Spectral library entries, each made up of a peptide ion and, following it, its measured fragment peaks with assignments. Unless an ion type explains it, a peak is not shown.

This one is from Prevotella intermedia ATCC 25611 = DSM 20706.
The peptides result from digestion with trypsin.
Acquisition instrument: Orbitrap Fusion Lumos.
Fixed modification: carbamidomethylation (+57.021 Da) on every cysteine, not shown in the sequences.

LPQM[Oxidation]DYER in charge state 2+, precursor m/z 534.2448
86.096   210 L/I immonium, 136.076   265 Y immonium
175.119   172 y1, 183.149   154 a2
211.144   76 b2, 420.171   81 y6-H2O++
445.703   473 y7-CH4SO++, 467.224   154 y3
469.191   117 y7-NH3++, 477.703   996 y7++
478.204   999 y7++ M+1, 582.251   119 y4
665.288   228 y5-CH4SO, 729.286   198 y5
793.346   244 y6-CH4SO, 857.345   214 y6
890.399   105 y7-CH4SO, 954.398   79 y7
Match probability: 99%

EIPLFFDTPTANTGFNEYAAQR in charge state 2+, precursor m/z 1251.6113
175.118   97 y1, 183.149   229 internal-IP-CO
211.144   419 internal-IP, 243.134   112 b2
340.187   99 b3, 358.213   323 internal-PLF
374.215   107 y3, 445.253   100 y4
505.281   143 internal-PLFF, 608.314   120 y5
620.308   227 internal-PLFFD, 851.404   164 y7
1055.485   135 y9, 1122.030   106 y20-NH3++
1156.538   156 y10, 1270.577   259 y11
1522.702   154 y14-NH3, 1539.713   999 y14
1640.765   294 y15, 1755.782   288 y16
1902.854   216 y17
Match probability: 90%